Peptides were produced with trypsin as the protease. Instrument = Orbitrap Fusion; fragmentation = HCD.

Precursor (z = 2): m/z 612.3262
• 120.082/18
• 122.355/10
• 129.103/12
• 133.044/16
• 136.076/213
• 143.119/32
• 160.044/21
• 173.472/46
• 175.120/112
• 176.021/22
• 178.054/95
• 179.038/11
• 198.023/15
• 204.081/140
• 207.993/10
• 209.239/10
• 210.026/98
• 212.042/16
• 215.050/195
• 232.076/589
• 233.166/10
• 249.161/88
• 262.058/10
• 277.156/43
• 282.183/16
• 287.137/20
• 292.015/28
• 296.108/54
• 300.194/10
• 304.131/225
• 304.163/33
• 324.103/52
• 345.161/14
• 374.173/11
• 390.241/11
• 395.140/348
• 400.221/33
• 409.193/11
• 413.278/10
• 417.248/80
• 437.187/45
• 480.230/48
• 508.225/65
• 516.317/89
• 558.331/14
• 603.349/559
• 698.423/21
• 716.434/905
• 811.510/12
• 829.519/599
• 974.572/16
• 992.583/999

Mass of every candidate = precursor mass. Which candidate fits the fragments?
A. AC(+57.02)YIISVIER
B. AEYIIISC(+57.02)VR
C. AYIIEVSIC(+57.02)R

A, sequence AC(+57.02)YIISVIER. The matched b and y ions number 11 for A, 1 for B and 1 for C.

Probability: 99%
Labelled peaks:
m/z 133.044: immonium C(cam)
m/z 136.076: immonium Y
m/z 175.120: y1
m/z 204.081: a2
m/z 232.076: b2
m/z 249.161: internal YI-CO
m/z 277.156: internal YI
m/z 282.183: internal ISV-H2O
m/z 287.137: y2-NH3
m/z 296.108: internal C(+57.02)Y-CO
m/z 300.194: internal ISV
m/z 304.163: y2
m/z 324.103: internal C(+57.02)Y
m/z 390.241: internal YII
m/z 395.140: b3
m/z 400.221: y3-NH3
m/z 413.278: internal IISV
m/z 417.248: y3
m/z 437.187: internal C(+57.02)YI
m/z 480.230: a4
m/z 508.225: b4
m/z 516.317: y4
m/z 603.349: y5
m/z 698.423: y6-H2O
m/z 716.434: y6
m/z 811.510: y7-H2O
m/z 829.519: y7
m/z 974.572: y8-H2O
m/z 992.583: y8